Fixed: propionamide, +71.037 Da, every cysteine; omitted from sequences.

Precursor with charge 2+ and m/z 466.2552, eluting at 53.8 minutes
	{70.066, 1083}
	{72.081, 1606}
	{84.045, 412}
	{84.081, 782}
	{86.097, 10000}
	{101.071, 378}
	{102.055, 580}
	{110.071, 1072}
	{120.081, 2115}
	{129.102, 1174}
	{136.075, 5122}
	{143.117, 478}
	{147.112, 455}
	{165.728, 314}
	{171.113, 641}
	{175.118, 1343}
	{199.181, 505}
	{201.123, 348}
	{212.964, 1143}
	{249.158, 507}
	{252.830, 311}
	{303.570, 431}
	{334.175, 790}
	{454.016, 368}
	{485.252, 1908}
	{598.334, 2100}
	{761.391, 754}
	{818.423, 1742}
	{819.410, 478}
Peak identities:
m/z 175.118: y1 +R
m/z 485.252: y3 +FY
m/z 598.334: y4 +L
m/z 761.391: y5 +Y
m/z 818.423: y6 +G
m/z 171.113: b2 +LG
m/z 334.175: b3 +Y
m/z 143.117: a2
m/z 86.097: immonium L/I
m/z 120.081: immonium F
m/z 136.075: immonium Y
Suggested sequence: LGYLFYR 99%
Chemical formula: C47H66N10O10 | Mass error: -0.5 ppm | Share of listed intensity explained: 69% | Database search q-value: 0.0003 | Taxon: Bos taurus | Observed mass: 930.496 Da

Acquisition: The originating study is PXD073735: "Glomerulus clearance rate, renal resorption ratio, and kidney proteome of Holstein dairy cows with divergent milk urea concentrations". The analysed material came from Bos taurus. Conditions of this sample: strain: German Holstein; material: kidney cortex and medulla; medium: total mixed ration, 15% crude protein. The peptides result from digestion with trypsin. Measured on Q Exactive HF.